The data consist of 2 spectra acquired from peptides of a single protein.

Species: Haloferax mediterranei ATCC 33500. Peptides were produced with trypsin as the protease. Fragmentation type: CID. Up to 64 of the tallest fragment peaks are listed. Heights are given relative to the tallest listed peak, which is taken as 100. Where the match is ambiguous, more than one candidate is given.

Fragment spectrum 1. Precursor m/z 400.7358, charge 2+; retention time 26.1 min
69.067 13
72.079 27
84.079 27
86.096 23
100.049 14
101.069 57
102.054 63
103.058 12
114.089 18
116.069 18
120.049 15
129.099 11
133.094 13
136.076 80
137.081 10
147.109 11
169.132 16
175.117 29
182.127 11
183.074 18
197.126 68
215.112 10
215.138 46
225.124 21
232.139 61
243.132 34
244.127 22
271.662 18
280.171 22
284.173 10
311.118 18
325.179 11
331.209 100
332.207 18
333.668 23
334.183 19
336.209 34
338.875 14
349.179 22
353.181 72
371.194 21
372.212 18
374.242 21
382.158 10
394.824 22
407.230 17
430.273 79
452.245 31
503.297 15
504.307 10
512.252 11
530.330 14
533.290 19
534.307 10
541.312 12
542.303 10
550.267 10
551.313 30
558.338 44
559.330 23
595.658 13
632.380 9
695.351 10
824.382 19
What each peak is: 175.117 [y1 +R]; 232.139 [y2 +G]; 331.209 [y3 +V]; 430.273 [y4 +V]; 558.338 [y5 +Q]; 336.209 [y6(2+) +I]; 243.132 [b2 +EI]; 371.194 [b3 +Q]; 215.112 [y2-17]; 541.312 [y5-17]; 225.124 [b2-18]; 353.181 [b3-18]; 452.245 [b4-18]; 551.313 [b5-18]; 102.054 [a1]; 215.138 [a2]; 72.079 [immonium V]; 86.096 [immonium L/I]; 101.069 [immonium Q]; 103.058 [a1 iso1]
Hits: {"EIQVVGR": "confident"}

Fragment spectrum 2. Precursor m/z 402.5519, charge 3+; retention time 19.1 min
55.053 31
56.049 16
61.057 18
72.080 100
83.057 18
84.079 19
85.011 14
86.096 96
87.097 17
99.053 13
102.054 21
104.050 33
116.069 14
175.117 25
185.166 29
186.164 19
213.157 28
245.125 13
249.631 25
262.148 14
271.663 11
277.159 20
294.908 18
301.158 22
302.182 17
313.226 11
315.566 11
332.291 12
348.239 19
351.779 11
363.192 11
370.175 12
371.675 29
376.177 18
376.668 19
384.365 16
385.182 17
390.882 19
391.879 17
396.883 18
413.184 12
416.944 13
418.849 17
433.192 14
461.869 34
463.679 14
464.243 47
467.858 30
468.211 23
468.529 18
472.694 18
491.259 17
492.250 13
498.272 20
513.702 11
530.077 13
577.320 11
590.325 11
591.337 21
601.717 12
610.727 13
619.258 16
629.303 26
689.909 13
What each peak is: 175.117 [y1 +R]; 262.148 [y2 +S]; 363.192 [y3 +T]; 464.243 [y4 +T]; 577.320 [y5 +I]; 498.272 [b5]; 249.631 [b5(2+)]; 629.303 [b6 +M]; 245.125 [y2-17]; 84.079 [immonium K-17]; 86.096 [immonium L/I]; 104.050 [immonium M]
Hits: {"KPGQSMITTSR": "confident"}

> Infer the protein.
Chorismate synthase (aroC, I3R4C2).

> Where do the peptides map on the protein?
KPGQSMITTSR (49-59), EIQVVGR (324-330).

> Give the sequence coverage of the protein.
The covered part amounts to 18 of 385 residues (5%).